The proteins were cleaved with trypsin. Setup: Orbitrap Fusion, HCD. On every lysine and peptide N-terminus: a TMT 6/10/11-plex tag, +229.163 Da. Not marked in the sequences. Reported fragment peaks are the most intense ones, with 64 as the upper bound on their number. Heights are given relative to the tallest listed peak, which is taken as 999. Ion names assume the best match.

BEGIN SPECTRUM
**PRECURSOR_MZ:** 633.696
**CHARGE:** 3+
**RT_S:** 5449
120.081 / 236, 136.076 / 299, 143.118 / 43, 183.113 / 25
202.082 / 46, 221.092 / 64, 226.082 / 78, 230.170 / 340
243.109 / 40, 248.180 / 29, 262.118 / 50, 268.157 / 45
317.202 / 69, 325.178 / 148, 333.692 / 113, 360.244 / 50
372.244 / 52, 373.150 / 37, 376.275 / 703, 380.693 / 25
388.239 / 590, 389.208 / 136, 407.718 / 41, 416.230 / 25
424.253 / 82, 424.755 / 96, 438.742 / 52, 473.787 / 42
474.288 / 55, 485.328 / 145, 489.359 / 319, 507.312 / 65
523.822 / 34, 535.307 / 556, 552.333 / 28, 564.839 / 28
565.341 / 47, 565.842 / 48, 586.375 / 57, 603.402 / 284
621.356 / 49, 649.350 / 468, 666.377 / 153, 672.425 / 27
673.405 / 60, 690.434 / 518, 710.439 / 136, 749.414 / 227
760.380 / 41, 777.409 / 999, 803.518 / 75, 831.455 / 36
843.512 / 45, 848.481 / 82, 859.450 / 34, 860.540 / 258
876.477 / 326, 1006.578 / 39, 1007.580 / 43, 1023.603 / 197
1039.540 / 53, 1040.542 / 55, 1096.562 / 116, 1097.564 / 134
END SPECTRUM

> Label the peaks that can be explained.
376.28 → y(1)+ +K
489.36 → y(2)+ +L
603.40 → y(3)+ +N
690.43 → y(4)+ +S
803.52 → y(5)+ +L
860.54 → y(6)+ +G
1023.60 → y(7)+ +Y
317.20 → b(1)+ +S
388.24 → b(2)+ +A
535.31 → b(3)+ +F
649.35 → b(4)+ +N
777.41 → b(5)+ +Q
876.48 → b(6)+ +V
1039.54 → b(7)+ +Y
1096.56 → b(8)+ +G
586.38 → y(3)-NH3+
672.43 → y(4)-H2O+
673.41 → y(4)-NH3+
843.51 → y(6)-NH3+
1006.58 → y(7)-NH3+
760.38 → b(5)-NH3+
859.45 → b(6)-NH3+
360.24 → a(2)+
507.31 → a(3)+
621.36 → a(4)+
749.41 → a(5)+
848.48 → a(6)+
202.08 → int. SN
221.09 → int. YG
243.11 → int. NQ
262.12 → int. FN
120.08 → immonium F
136.08 → immonium Y
230.17 → whole tag
1007.58 → y(7)-NH3+ 13C
1040.54 → b(7)+ 13C
1097.56 → b(8)+ 13C

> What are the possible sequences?
SAFNQVYGLSNLK
ID confidence: secure, 99%
Competing matches: none

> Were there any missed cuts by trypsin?
No site was missed.

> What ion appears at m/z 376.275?
That peak, m/z 376.275, is y(1)+: the last residue (K), charge 1+.

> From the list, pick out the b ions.
b1, b2, b3, b4, b5, b6, b7 and b8.